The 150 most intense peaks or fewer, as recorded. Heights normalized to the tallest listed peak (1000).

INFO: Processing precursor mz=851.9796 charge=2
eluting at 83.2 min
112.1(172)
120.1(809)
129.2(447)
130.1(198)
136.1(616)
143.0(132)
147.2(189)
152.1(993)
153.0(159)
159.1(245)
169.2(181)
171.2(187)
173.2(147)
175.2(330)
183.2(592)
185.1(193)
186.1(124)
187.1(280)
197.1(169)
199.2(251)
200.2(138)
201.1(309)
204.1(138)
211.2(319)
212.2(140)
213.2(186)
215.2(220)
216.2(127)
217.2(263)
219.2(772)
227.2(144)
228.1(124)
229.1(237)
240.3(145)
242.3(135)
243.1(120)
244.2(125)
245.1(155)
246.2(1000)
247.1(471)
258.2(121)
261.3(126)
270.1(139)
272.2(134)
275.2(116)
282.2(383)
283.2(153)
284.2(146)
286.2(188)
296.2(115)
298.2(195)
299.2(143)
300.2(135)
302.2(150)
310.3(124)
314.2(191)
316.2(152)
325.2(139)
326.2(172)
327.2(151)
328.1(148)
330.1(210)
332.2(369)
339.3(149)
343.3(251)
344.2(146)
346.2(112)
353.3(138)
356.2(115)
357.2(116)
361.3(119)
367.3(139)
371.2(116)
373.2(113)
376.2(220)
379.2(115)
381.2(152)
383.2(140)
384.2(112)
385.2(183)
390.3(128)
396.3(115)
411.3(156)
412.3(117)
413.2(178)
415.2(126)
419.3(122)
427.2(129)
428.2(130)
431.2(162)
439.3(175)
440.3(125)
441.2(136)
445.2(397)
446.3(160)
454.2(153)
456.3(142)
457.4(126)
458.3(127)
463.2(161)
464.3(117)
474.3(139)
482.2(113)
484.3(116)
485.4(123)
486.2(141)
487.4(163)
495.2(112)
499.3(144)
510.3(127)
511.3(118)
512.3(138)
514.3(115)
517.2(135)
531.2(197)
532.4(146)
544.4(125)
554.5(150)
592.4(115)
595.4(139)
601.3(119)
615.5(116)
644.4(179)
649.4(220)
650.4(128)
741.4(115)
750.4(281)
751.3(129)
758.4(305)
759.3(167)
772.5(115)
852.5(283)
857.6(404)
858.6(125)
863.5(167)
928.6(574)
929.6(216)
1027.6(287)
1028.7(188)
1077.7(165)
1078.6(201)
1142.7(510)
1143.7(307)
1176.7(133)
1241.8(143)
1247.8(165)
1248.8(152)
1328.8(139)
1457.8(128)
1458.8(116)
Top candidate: MNPIAVTLLTGFLGAGK (firm)
Chemical formula: C78H131N19O21S | Calculated mass: 1701.9488 Da | Precursor error: -2.4 ppm | Bond coverage: 14 of 16 | Species: Escherichia coli | Order taken from the database: M1-N2, T7-L8
Fragment annotation: 120.1 F immonium, 129.2 y1-18, 147.2 y1, 204.1 y2, 229.1 b2-17, 246.2 b2, 275.2 y3, 326.2 b3-17, 332.2 y4, 343.3 b3, 427.2 y5-18, 428.2 a4 or y5-17, 439.3 b4-17, 445.2 y5, 446.3 y5 iso1, 456.3 b4, 499.3 a5, 510.3 b5-17, 592.4 y6, 649.4 y7, 750.4 y8, 751.3 y8 iso1, 863.5 y9, 1077.7 y11, 1176.7 y12, 1247.8 y13, 1248.8 y13 iso1, 1457.8 y15, 1458.8 y15 iso1

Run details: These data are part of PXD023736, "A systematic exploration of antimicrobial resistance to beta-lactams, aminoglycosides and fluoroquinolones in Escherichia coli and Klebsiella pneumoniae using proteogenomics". The material is from Escherichia coli. Experimental condition: material: cell pellet; medium: Mueller-Hinton II broth; time: overnight culture. The digesting enzyme was trypsin. Spectra were recorded on Orbitrap Fusion Lumos using HCD fragmentation. Low-resolution MS/MS; allow 0.5 m/z on fragment masses.